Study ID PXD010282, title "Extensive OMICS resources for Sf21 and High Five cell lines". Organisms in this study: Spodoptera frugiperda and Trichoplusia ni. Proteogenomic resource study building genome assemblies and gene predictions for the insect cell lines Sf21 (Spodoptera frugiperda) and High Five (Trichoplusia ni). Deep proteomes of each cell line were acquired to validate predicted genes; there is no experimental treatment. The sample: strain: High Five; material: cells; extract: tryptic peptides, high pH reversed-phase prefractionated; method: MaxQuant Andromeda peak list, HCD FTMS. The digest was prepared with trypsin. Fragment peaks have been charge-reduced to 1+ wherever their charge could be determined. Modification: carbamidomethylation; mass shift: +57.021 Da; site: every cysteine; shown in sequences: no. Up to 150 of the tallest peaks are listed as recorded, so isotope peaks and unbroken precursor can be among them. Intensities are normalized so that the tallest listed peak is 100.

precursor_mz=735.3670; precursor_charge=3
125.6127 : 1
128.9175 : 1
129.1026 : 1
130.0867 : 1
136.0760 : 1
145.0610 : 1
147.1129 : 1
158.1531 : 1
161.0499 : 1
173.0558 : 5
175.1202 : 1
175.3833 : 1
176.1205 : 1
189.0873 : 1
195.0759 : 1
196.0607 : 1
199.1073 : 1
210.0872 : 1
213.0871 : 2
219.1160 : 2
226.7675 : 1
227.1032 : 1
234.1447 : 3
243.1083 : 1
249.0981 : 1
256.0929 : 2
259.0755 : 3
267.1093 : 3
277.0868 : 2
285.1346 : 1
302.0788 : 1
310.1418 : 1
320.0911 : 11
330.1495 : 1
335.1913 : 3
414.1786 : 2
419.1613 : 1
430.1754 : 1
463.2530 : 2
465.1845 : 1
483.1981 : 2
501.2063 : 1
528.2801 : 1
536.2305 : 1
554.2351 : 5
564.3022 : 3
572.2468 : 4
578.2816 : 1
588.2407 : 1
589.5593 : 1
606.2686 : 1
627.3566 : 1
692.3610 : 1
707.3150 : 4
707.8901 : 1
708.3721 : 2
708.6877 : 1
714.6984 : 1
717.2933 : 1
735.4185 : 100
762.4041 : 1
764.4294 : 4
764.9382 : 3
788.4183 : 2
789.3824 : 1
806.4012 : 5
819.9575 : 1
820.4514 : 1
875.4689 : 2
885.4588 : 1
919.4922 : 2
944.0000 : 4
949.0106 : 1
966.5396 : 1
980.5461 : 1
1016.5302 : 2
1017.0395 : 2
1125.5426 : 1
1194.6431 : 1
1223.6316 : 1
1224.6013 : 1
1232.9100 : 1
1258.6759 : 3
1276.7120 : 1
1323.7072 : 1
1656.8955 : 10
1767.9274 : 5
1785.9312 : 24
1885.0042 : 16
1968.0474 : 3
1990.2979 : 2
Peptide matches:
1. [+43.0058]-EM[+15.9949]VEELRPEIINQTQTSK | 90%
Chemical formula: C91H154N26O35S; Calculated monoisotopic mass: 2203.0791 Da; Backbone bonds with an ion: 15 of 17; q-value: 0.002; Protein match: Small ribosomal subunit protein RACK1 (LOC118272196, A0A2H1WAA4); Species: Spodoptera frugiperda; Neutral mass: 2203.079 Da; Order taken from the database: P8-I10
Interpreted peaks: 129.10 (y1-H2O+); 130.09 (y1-NH3+); 145.06 (a1+); 147.11 (y1+); 173.06 (b1+); 189.09 (int TS); 199.11 (int PE-CO); 227.10 (int PE); 234.14 (y2+); 243.11 (int NQ); 256.09 (b2-CH4SO+); 302.08 (b2-H2O+); 320.09 (b2+); 335.19 (y3+); 419.16 (b3+); 463.25 (y4+); 528.28 (int EELR); 564.30 (y5+); 692.36 (y6+); 707.89 (y12++); 764.43 (y13++); 764.94 (y13++ M+1); 789.38 (y7-NH3+); 806.40 (y7+); 819.96 (y14-H2O++); 820.45 (y14-NH3++); 919.49 (y8+); 1016.53 (y17++); 1017.04 (y17++ M+1); 1258.68 (y11+); 1656.90 (y14+); 1767.93 (y15-H2O+); 1785.93 (y15+); 1885.00 (y16+); 1968.05 (y17-CH4SO+)